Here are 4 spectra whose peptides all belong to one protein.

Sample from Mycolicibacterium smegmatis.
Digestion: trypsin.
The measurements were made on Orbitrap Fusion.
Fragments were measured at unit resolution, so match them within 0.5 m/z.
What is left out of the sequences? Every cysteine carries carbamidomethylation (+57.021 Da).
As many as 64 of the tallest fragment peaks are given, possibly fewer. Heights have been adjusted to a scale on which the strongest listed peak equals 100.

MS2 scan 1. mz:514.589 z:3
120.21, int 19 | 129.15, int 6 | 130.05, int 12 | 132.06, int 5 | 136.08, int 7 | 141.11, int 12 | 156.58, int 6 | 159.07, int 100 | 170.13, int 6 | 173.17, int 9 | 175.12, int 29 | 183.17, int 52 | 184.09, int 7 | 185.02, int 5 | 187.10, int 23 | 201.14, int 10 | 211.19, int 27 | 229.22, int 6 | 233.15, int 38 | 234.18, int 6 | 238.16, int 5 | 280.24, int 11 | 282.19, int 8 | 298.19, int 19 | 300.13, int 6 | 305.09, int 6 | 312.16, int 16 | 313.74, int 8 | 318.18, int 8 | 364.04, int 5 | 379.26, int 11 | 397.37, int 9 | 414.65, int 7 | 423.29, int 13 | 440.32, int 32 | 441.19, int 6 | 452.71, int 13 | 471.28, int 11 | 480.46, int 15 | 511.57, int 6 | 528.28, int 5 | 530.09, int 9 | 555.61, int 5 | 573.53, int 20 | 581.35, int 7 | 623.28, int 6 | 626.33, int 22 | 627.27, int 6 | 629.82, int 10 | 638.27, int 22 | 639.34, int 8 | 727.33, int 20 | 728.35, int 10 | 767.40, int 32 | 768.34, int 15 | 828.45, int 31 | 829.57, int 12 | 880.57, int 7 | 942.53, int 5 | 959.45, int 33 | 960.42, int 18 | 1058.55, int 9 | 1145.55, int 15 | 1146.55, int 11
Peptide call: DAPLSVMTTWQHR, 99%
Explained peaks:
156.58: y2++
159.07: immonium W
175.12: y1+
187.10: b2+
312.16: y2+
313.74: y4++
379.26: b4-H2O+
423.29: y3-NH3+
440.32: y3+
441.19: y3+ 13C
452.71: y11+++
471.28: y7-H2O++
480.46: y7++
530.09: y8++
573.53: y9++
626.33: y4+
627.27: y4+ 13C
629.82: y10++
727.33: y5+
728.35: y5+ 13C
828.45: y6+
829.57: y6+ 13C
959.45: y7+
960.42: y7+ 13C
1058.55: y8+
1145.55: y9+
1146.55: y9+ 13C

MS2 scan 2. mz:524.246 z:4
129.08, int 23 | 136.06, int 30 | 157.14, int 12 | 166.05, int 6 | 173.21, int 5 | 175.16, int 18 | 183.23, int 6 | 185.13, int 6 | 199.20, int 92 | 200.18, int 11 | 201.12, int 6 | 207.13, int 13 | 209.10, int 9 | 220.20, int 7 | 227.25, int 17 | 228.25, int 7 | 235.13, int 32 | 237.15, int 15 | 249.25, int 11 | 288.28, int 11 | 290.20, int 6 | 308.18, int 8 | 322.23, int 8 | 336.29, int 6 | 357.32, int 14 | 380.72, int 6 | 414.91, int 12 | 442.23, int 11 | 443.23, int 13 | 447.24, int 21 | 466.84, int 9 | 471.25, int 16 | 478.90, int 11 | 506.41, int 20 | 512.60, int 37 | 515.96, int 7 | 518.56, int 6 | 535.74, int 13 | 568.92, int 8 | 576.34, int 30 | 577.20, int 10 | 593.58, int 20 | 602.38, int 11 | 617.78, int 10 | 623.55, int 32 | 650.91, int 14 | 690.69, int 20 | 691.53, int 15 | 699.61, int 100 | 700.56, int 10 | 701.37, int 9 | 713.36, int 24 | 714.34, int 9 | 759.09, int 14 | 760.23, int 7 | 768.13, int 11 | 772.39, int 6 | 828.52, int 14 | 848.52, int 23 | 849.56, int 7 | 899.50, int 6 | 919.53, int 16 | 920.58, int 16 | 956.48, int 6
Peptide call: LIYAVHPDDNGADHENSAR, 99%
Explained peaks:
136.06: immonium Y
157.14: y1-H2O+
175.16: y1+
199.20: a2+
227.25: b2+
357.32: y6++
414.91: y7++
443.23: b4-H2O+
447.24: y4+
466.84: y13+++
478.90: y9++
512.60: y14+++ or b9++
535.74: y10++
576.34: y5+
577.20: y5+ 13C
593.58: y11++
623.55: y17+++
650.91: y12++
699.61: y13++
713.36: y6+
714.34: y6+ 13C
768.13: y14++
828.52: y7+
899.50: y8+
956.48: y9+

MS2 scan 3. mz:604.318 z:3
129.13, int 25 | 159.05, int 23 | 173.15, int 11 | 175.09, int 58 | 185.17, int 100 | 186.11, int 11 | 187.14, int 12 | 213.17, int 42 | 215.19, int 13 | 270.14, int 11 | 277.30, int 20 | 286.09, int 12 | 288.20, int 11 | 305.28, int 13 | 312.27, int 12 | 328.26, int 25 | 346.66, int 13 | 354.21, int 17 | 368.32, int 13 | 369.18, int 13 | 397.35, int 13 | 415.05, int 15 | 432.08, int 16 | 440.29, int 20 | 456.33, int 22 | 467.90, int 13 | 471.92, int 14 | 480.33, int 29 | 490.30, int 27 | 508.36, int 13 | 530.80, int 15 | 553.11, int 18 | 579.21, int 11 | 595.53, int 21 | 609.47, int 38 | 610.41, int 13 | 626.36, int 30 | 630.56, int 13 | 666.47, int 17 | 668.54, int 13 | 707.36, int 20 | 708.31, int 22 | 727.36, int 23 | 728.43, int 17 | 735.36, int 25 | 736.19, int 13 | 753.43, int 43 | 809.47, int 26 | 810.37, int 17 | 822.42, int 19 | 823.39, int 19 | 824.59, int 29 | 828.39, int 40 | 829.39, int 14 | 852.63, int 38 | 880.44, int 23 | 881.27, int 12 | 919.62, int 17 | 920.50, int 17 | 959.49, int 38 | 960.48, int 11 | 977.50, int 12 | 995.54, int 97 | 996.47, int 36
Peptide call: LRDAPLSVMTTWQHR, 99%
Explained peaks:
159.05: immonium W
175.09: y1+
270.14: b2+
277.30: b5++
312.27: y2+
440.29: y3+
456.33: b4+
480.33: y7++
626.36: y4+
666.47: b6+
727.36: y5+
753.43: b7+
828.39: y6+
829.39: y6+ 13C
852.63: b8+
959.49: y7+
960.48: y7+ 13C

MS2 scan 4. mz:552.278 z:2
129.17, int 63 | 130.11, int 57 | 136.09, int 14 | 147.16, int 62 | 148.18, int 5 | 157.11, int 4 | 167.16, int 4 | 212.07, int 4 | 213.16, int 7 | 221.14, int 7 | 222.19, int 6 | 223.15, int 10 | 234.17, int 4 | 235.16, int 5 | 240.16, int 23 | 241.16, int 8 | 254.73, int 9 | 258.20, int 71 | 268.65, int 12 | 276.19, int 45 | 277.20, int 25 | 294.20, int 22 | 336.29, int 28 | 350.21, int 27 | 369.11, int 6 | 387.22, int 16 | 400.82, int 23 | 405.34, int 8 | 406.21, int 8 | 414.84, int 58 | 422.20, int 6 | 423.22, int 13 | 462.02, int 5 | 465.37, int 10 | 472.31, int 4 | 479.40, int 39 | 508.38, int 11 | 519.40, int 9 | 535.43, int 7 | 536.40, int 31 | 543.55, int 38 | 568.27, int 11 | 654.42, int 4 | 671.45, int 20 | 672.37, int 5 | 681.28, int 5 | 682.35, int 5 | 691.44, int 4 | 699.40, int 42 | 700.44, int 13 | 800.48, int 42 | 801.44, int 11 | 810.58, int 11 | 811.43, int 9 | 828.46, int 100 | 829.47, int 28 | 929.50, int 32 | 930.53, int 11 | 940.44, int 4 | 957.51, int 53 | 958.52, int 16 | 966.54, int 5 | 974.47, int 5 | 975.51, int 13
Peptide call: HRELYEEK, 99%
Explained peaks:
129.17: y1-H2O+
136.09: immonium Y
147.16: y1+
258.20: y2-H2O+
268.65: b4++
276.19: y2+
294.20: b2+
350.21: b5++
387.22: y3-H2O+
405.34: y3+ or b3-H2O+
414.84: b6++
423.22: b3+
479.40: b7++
508.38: a4+
519.40: b4-NH3+
536.40: b4+
543.55: precursor-H2O++
568.27: y4+
699.40: b5+
700.44: b5+ 13C
810.58: y6+ or b6-H2O+
828.46: b6+
829.47: b6+ 13C
940.44: b7-NH3+
957.51: b7+
958.52: b7+ 13C
966.54: y7+

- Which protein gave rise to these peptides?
  Universal stress protein family protein (MSMEG_5245, A0R2V3).

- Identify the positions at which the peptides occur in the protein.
  LIYAVHPDDNGADHENSAR (37-55), LRDAPLSVMTTWQHR (168-182), DAPLSVMTTWQHR (170-182), HRELYEEK (183-190).

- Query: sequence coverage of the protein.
  The covered part amounts to 42 of 280 residues (15%).